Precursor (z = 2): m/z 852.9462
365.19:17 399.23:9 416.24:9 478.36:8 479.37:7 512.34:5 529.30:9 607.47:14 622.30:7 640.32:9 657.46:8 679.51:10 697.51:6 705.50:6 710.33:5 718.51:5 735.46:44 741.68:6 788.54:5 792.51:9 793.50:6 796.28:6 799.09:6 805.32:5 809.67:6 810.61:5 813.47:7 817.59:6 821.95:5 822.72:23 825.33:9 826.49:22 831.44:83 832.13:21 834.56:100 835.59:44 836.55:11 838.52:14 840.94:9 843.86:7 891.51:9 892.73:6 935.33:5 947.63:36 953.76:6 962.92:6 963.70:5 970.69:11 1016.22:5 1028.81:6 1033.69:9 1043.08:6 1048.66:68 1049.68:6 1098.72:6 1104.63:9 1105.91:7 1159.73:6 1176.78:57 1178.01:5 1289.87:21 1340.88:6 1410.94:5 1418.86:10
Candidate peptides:
1. [+43.0058]-KDELQTIVQELSMK	80%
2. K[+43.0058]DELQTIVQELSMK	5%
Protein: Chaperone protein DnaK (dnaK, P17820); Species: Bacillus subtilis
Ions assigned, assuming the first:
* 365.19 = y3
* 399.23 = b3-17
* 416.24 = b3
* 478.36 = y4
* 512.34 = b4-17
* 529.30 = b4
* 607.47 = y5
* 640.32 = b5-17
* 657.46 = b5
* 718.51 = y6-17
* 735.46 = y6
* 817.59 = y7-17
* 834.56 = y7
* 835.59 = y7 M+1
* 947.63 = y8
* 970.69 = b8
* 1048.66 = y9
* 1049.68 = y9 M+1
* 1098.72 = b9
* 1159.73 = y10-17
* 1176.78 = y10
* 1289.87 = y11
* 1340.88 = b11
* 1410.94 = b12-17
* 1418.86 = y12

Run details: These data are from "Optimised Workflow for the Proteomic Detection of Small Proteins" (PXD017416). Source species: Bacillus subtilis subsp. subtilis str. 168. The sample: strain: 168 trp+; material: cells; extract: Lys-C digest; method: LTQ Orbitrap Elite, CID. Fragmentation | CID. Expect fragment mass errors of up to 0.5 m/z.